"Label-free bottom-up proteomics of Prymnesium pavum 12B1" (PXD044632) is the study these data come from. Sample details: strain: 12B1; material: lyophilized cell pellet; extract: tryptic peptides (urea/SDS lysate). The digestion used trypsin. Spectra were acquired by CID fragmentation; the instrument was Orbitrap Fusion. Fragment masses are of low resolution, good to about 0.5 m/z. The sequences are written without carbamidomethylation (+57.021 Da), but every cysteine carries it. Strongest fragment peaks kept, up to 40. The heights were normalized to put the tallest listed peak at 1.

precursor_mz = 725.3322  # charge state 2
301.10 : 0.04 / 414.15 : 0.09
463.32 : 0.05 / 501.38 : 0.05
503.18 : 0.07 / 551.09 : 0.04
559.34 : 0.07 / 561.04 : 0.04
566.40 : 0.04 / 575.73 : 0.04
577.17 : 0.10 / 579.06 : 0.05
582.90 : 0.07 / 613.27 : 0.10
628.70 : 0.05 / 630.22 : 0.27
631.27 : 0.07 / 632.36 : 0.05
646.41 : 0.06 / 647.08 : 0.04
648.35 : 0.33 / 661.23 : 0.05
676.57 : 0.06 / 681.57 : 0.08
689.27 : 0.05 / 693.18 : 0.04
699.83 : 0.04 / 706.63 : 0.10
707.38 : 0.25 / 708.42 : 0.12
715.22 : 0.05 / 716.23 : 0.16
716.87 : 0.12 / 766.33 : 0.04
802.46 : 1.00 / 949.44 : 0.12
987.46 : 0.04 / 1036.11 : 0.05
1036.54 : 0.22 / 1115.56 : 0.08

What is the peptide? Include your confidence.
1) ADNLSM(+15.99)PQGGGASTK [0.99]

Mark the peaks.
* 463.32 = y5
* 577.17 = y7
* 802.46 = y9
* 949.44 = y10
* 1036.54 = y11
* 301.10 = b3
* 414.15 = b4
* 501.38 = b5
* 648.35 = b6
* 987.46 = b10
* 1115.56 = b12
* 559.34 = y7-H2O
* 630.22 = b6-H2O
* 716.23 = precursor-H2O++

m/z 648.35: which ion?
At m/z 648.35: b6, corresponding to the first 6 residues (ADNLSM), charge 1+.

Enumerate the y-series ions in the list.
y5, y7, y9, y10 and y11.

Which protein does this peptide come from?
Uncharacterized protein (AB1Y20_009519, A0AB34K4G8), residues 1247 to 1261.

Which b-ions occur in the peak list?
b3, b4, b5, b6, b10 and b12.